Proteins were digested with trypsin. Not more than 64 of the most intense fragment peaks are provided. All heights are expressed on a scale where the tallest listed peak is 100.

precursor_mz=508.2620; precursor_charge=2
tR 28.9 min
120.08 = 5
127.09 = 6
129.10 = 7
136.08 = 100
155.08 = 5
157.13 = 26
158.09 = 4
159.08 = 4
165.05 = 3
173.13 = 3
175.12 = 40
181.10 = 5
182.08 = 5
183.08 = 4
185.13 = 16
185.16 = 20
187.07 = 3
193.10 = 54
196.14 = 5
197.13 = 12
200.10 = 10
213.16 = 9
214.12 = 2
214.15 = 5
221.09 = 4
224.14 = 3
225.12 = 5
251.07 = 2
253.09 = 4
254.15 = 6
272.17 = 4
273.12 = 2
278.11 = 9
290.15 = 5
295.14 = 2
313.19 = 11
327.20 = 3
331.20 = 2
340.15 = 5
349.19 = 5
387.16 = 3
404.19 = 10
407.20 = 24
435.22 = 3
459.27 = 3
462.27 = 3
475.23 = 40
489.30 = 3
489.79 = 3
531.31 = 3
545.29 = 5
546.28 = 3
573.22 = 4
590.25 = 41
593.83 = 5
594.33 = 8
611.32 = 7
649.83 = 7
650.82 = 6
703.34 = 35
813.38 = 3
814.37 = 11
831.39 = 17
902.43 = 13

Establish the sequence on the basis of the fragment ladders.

From precursor m/z 508.2620 and charge 2+, the neutral mass comes to 1014.509 Da.

We read the y series from the C-terminus, starting from water plus a proton (19.018):
y1 175.12: +156.10 = R
y2 290.15: +115.03 = D
y3 404.19: +114.04 = N
y4 475.23: +71.04 = A
y5 590.25: +115.02 = D
y6 703.34: +113.09 = L/I
y7 831.39: +128.05 = Q
y8 902.43: +71.04 = A
What remains between the final y ion and the whole peptide (MH+)? 113.09 = L/I

b ladder as read from the N-terminus, with a proton (1.007) as the base:
b2 185.13: +184.12 = a mass that would fit A + L/I
b3 313.19: +128.06 = Q

The assignment is LAQLDANDR, and calculation gives its mass as 1014.509 Da. The steps do not tell L from I, so the letters chosen there are not shown by the ladders.

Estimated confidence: 99%
Annotation:
y5: 590.25
y4: 475.23
y1: 175.12
y6: 703.34
a2: 157.13
y7-H2O^2: 407.20
y7: 831.39
b2: 185.13
y8: 902.43
b3: 313.19
y7-NH3: 814.37
y3: 404.19
int. AQ: 200.10
y2: 290.15
y1-NH3: 158.09
int. DA-CO: 159.08
y5-NH3: 573.22
y3-NH3: 387.16
y7-H2O: 813.38
int. DA: 187.07
y2-NH3: 273.12